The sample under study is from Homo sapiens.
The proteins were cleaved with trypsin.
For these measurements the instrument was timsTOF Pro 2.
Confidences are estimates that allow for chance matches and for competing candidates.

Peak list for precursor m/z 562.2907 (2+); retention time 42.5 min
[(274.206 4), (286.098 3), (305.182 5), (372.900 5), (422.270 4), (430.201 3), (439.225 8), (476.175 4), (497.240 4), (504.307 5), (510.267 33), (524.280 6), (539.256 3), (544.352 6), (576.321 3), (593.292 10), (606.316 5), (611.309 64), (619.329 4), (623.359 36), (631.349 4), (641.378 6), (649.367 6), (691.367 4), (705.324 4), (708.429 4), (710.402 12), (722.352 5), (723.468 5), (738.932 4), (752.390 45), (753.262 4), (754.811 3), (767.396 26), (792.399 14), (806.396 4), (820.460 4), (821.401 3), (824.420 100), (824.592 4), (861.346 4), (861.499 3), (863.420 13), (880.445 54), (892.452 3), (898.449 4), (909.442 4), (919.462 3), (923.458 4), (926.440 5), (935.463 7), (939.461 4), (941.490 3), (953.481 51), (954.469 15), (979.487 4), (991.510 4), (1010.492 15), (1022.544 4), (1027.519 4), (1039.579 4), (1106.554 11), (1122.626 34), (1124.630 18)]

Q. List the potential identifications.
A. GLEGGVSYSVR
Est. probability: 0.98

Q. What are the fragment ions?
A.
  524.28 y4
  593.29 y5-H2O
  611.31 y5
  767.40 y7
  824.42 y8
  935.46 y9-H2O
Likely interfering peptide: LEQEIATYR, charge 2, m/z 561.79; its peaks: y3 439.23, y4 510.27, y6 752.39, y7 880.45